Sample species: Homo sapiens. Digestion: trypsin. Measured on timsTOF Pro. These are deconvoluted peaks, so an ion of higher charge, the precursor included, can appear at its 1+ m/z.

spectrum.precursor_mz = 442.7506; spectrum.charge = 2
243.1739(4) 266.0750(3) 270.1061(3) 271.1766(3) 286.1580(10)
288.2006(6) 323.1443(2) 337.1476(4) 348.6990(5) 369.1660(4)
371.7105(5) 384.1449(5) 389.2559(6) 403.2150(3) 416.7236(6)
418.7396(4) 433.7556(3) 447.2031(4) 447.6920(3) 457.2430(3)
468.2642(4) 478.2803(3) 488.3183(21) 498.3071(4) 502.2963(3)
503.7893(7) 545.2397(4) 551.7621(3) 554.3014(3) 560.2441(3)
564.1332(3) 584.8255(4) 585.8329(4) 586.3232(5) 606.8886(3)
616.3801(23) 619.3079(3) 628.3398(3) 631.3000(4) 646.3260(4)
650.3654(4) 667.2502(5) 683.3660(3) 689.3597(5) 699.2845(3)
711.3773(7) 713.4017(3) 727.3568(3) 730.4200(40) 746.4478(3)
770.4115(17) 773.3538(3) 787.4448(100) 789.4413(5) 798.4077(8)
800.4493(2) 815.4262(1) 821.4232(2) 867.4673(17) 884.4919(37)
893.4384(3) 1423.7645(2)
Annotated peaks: y2 +LR 288.2006, y3 +T 389.2559, y4 +V 488.3183, y5 +Q 616.3801, y6 +N 730.4200, y7 +G 787.4448, y2-NH3 271.1766, y6-NH3 713.4017, y7-NH3 770.4115, parent 884.4919
Possible sequences: {"PGNQVTLR": 0.99}
PTMs: none
Chemical formula: C37H65N13O12
Calculated mass: 883.4876 Da
Precursor error: -1.0 ppm
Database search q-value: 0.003
Source protein: Procollagen C-endopeptidase enhancer 1 (PCOLCE, Q15113)
Location: 123-130
Protein's organism: Homo sapiens
Order not shown by the fragments: L7-R8